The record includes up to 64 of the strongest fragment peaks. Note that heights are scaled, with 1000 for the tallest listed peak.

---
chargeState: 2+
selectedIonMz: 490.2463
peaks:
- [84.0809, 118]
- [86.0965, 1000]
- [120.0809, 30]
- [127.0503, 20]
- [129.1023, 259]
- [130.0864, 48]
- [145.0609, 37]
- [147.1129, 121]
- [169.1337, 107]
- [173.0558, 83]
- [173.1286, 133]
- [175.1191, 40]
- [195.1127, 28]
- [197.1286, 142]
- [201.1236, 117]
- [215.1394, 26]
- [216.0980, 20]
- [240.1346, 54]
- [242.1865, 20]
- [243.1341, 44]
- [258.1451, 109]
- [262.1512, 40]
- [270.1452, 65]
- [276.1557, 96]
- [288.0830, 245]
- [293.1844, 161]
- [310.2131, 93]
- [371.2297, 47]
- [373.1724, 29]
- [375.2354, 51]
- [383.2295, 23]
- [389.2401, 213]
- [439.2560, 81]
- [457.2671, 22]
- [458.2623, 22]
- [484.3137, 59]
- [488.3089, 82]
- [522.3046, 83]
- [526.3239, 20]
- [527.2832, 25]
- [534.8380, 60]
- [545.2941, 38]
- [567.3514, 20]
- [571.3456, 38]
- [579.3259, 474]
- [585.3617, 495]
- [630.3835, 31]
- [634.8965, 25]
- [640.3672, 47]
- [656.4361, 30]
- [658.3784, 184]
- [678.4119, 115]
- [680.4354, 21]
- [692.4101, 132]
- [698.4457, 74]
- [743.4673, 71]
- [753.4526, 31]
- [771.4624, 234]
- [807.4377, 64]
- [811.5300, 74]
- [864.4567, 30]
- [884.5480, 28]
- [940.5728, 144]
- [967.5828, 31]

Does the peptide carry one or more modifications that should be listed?
Yes. Reportable: deamidation on N1.

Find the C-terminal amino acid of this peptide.
Arginine (R).

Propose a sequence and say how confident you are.
N[+0.9840]GDLGFLSR (99%)

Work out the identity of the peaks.
y1 (175.1191); y2 (262.1512); y3 (375.2354); y4 (522.3046); y5 (579.3259); y6 (692.4101); y7 (807.4377); y8 (864.4567); b2 (173.0558); b3 (288.0830); a2 (145.0609); imm L/I (86.0965); imm F (120.0809)

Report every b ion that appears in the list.
b2 and b3.

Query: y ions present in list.
y1, y2, y3, y4, y5, y6, y7 and y8.

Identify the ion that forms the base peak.
You are looking at imm L/I at m/z 86.0965, which corresponds to the immonium ion of leucine or isoleucine.